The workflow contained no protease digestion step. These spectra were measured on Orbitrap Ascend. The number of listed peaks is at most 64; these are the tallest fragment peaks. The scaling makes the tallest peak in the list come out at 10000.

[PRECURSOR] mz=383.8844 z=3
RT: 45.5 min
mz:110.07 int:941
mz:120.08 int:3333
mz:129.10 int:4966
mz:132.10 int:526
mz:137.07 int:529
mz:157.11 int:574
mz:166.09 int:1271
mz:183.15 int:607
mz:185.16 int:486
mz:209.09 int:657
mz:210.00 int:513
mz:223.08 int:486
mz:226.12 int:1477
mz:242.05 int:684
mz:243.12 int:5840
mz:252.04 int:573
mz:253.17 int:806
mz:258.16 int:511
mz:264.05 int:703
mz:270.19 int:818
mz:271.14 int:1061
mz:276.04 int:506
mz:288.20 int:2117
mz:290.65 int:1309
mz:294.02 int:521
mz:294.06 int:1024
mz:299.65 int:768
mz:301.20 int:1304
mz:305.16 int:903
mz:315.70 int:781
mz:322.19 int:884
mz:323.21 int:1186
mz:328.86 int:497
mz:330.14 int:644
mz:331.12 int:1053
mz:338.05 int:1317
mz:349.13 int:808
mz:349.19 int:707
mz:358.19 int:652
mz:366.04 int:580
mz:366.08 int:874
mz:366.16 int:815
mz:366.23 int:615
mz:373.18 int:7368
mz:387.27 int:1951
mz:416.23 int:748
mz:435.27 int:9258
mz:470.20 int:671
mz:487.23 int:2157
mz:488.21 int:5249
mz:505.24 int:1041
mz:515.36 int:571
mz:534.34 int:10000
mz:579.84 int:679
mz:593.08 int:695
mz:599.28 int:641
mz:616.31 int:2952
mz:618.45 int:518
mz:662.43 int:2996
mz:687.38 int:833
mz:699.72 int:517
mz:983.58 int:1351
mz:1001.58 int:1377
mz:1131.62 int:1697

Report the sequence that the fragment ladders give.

The precursor at m/z 383.8844 with charge 3+ has a neutral mass of 1148.631 Da.

y ladder, starting at 19.018 for water plus a proton, read from the C-terminus:
y1 166.09: +147.07 = F
y2 322.19: +156.10 = R
y3 435.27: +113.08 = L/I
y4 534.34: +99.07 = V
y5 662.43: +128.09 = K
Step from the final y ion to the whole peptide (MH+): 487.21 = an unassigned stretch

b ions, from the N-terminus, starting at a proton (1.007):
b2 258.16: +257.15 = maybe E + K, or R + T; order not shown
b3 373.18: +115.02 = D
b4 488.21: +115.03 = D
b5 616.31: +128.10 = K

These steps get as far as [gap 257.15]DDKVLRF, leaving the gaps open. Leu and Ile weigh the same, so both are written L.

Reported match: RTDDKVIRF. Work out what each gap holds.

The gap of 257.15 is RT, calculated 257.149.
Its calculated mass is 1148.630 Da, and the precursor gives 1148.631.

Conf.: confident, 99%
Annotated peaks: y4 = 534.34, y3 = 435.27, b3 = 373.18, b4 = 488.21, imm(F) = 120.08, y5 = 662.43, b5 = 616.31, y1 = 166.09, y5-NH3++ = 323.21, y2-NH3 = 305.16, y2 = 322.19, internal-IR = 270.19, b5-H2O++ = 299.65, b6-H2O++ = 349.19, b4-H2O = 470.20, b6++ = 358.19, b5-NH3 = 599.28, b2 = 258.16